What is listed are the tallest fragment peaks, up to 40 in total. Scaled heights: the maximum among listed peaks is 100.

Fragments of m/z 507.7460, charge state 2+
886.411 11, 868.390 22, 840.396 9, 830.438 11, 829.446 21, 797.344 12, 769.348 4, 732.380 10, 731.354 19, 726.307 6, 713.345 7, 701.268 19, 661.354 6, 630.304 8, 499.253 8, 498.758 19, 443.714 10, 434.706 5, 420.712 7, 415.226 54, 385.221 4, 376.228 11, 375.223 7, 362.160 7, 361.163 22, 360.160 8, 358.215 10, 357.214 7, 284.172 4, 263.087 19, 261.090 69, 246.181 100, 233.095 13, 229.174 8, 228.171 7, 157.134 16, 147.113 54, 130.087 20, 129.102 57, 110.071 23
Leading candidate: (-17.03)-QEEREAAAK
Match confidence: 90%
Elemental formula: C41H67N13O17
Monoisotopic mass: 1013.4778 Da
Mass error: -0.3 ppm
Share of listed intensity explained: 27%
Protein match: Uncharacterized protein (Amuc_1473, B2UL22)
Species: Akkermansia muciniphila
Measured neutral mass: 1013.477 Da
Residues the ladder does not order: Q1-A6
Fragment matches:
886.411 11 "y8-NH3", 868.390 22 "b8", 840.396 9 "unknown", 830.438 11 "unknown", 829.446 21 "unknown", 797.344 12 "b7", 769.348 4 "a7", 732.380 10 "unknown", 731.354 19 "unknown", 726.307 6 "b6", 713.345 7 "unknown", 701.268 19 "unknown", 661.354 6 "unknown", 630.304 8 "unknown", 499.253 8 "unknown", 498.758 19 "unknown", 443.714 10 "y8-NH3^2", 434.706 5 "unknown", 420.712 7 "unknown", 415.226 54 "unknown", 385.221 4 "unknown", 376.228 11 "unknown", 375.223 7 "unknown", 362.160 7 "unknown", 361.163 22 "unknown", 360.160 8 "unknown", 358.215 10 "unknown", 357.214 7 "unknown", 284.172 4 "unknown", 263.087 19 "unknown", 261.090 69 "unknown", 246.181 100 "unknown", 233.095 13 "unknown", 229.174 8 "unknown", 228.171 7 "unknown", 157.134 16 "unknown", 147.113 54 "y1", 130.087 20 "y1-NH3", 129.102 57 "y1-H2O", 110.071 23 "unknown"

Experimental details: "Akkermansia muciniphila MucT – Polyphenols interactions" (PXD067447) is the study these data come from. The specimen is from Akkermansia muciniphila ATCC BAA-835. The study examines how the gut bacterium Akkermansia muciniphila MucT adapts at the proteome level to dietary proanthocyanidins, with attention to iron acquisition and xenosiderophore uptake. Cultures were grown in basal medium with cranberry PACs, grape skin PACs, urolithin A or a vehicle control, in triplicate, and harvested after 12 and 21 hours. Sample conditions: strain: MucT (ATCC BAA-835); material: cells; medium: basal medium; treatment: vehicle control; time: 12 h. Digestion protease: trypsin. Acquisition details: instrument Orbitrap Exploris 480, fragmentation HCD.